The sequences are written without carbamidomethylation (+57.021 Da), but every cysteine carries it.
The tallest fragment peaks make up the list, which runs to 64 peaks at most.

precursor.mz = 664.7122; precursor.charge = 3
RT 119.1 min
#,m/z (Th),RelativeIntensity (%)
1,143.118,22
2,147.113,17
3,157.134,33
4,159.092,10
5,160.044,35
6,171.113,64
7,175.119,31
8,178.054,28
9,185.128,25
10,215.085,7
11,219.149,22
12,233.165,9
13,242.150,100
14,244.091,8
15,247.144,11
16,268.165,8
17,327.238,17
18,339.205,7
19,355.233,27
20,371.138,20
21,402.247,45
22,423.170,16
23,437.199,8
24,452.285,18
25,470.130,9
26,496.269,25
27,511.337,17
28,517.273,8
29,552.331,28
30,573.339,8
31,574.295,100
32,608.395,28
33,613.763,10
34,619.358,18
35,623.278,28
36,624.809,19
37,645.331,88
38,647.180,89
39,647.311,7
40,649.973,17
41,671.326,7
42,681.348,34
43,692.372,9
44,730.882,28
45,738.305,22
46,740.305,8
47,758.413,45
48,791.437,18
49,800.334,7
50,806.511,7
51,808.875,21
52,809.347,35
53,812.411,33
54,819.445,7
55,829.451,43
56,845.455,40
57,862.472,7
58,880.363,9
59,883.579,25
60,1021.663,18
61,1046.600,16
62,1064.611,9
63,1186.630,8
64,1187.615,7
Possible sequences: {"AVALPLGALGGGSVALAGDGGLR": "very high, 99%"}
Chemical formula: C87H150N26O27
Precursor mass error: -0.8 ppm
Explained intensity: 47%
Bonds covered: 13 of 22
Protein match: PB1 domain-containing protein (NEMVEDRAFT_v1g243127, A7S631)
Precursor neutral mass: 1991.115 Da
Stretches of unproven order: A1-V2, L6-L9, G10-S13, G20-L22
Peak labels: 242.150: b3 | 574.295: y6 | 645.331: y7 | 171.113: b2 | 758.413: y8 | 402.247: y4 | 829.451: y9 | 157.134: internal AL-CO | 175.119: y1 | 355.233: b4 | 185.128: internal AL | 143.118: a2 | 452.285: b5 | 327.238: a4 | 1046.600: b13-H2O | 1064.611: b13 | 1186.630: y14 | 517.273: y5 | 244.091: internal AGD | 268.165: internal PLG | 819.445: y19++ | 339.205: internal PLGA | 806.511: b9

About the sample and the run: Source species: Nematostella vectensis. Cleavage enzyme: trypsin. Spectra from Q Exactive, fragmentation method HCD.